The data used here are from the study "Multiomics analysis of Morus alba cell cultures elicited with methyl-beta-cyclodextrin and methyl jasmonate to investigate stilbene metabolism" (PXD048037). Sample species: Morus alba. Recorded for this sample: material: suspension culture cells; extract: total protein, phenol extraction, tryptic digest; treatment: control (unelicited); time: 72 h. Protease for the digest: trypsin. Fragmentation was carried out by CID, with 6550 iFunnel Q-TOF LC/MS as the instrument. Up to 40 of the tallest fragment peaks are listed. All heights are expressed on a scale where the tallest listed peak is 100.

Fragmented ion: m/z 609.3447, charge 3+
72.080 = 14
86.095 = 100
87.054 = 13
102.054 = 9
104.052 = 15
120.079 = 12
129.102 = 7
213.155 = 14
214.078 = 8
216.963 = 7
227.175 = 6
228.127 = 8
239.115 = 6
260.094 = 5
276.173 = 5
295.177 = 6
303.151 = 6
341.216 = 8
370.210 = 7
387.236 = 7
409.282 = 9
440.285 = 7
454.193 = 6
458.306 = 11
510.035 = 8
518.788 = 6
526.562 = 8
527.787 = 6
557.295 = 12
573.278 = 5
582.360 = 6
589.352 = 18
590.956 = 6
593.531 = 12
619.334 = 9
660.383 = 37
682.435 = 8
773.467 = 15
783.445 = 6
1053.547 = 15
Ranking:
1. VIQQLVENEIAMGILR - 90%
Formula: C80H140N22O24S
Theoretical neutral mass: 1825.0132 Da
Share of listed intensity explained: 59%
Bond coverage: 6 of 15
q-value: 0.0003
Measured neutral mass: 1825.012 Da
Order not fixed by the main ion series: V1-Q3, Q4-L5, V6-E9, G13-R16
Peaks accounted for:
458.306: y4
589.352: y5
295.177: y5(2+)
660.383: y6
773.467: y7
387.236: y7(2+)
341.216: b3
582.360: b5
1053.547: b9
227.175: internal IL
72.080: imm. V
86.095: imm. L/I
87.054: imm. N
102.054: imm. E
104.052: imm. M